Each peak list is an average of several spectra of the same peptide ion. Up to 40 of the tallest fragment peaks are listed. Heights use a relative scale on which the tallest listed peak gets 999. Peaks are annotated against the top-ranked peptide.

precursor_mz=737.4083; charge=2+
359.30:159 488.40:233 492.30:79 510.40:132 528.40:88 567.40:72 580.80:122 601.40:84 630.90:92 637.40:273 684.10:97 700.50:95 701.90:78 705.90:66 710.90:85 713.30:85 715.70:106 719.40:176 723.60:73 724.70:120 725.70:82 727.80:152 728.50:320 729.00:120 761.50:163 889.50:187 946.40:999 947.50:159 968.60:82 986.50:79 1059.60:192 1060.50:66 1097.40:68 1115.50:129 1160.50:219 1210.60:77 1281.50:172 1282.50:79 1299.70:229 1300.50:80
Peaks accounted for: y3+ = 359.30, y4+ = 488.40, y5+ = 601.40, y6+ = 761.50, y7+ = 889.50, y8+ = 946.40, y9+ = 1059.60, y10+ = 1160.50, y10++ = 580.80, y11++ = 637.40, b5+ = 528.40, b7+ = 713.30, b9+ = 986.50, b10+ = 1115.50, b12+ = 1299.70, b5-H2O+ = 510.40, b6-H2O+ = 567.40, b9-H2O+ = 968.60, prec-H2O++ = 728.50, y8+ iso1 = 947.50, y9+ iso1 = 1060.50, b12+ iso1 = 1300.50
Putative peptide: SLLTLGQC(+57.02)LEALR
ID confidence: 0.99
Alternative assignments: n/a
Matched intensity: 70%
Taxon: Schizosaccharomyces pombe
Residues whose order the peaks leave open: S1-L2, A11-L12

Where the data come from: Taxonomy: Schizosaccharomyces pombe. How were the ions fragmented? By CID. Low-resolution MS/MS; allow 0.5 m/z on fragment masses.